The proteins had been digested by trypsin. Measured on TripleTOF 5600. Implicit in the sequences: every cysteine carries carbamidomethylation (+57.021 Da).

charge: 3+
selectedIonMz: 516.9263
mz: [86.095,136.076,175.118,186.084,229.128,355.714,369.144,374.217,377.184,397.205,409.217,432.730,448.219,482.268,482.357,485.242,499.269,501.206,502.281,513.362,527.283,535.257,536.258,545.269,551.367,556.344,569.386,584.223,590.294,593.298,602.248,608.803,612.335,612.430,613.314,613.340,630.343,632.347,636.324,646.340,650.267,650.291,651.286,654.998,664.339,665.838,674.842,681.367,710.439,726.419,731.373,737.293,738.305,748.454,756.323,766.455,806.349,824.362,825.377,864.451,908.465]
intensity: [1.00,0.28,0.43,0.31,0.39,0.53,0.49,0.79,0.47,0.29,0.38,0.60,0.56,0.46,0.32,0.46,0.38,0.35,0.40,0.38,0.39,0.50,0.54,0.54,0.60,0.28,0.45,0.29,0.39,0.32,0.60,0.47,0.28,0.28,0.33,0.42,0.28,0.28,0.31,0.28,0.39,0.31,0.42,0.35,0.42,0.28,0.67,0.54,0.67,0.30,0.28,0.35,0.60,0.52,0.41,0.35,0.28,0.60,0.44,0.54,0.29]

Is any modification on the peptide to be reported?
No modification to report.

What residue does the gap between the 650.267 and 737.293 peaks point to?
Observed difference: 87.026. Matching residue: serine (S). Residue mass: 87.032.

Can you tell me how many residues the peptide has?
Its length is 14 residues.

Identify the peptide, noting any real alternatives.
QEQLLLSSDSASDR
Certainty: high
Other possibilities: nothing close

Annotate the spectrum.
[(86.10, "imm. L/I"), (175.12, "y1"), (369.14, "b3-NH3"), (377.18, "y3"), (448.22, "y4"), (535.26, "y5"), (612.34, "b5"), (646.34, "y12^2+"), (650.27, "y6"), (737.29, "y7")]

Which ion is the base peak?
It is imm. L/I at m/z 86.095: the immonium ion of leucine or isoleucine.

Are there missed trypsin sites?
It has none.

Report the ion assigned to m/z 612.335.
Assignment for m/z 612.335: b5, i.e. the first 5 residues (QEQLL), charge 1+.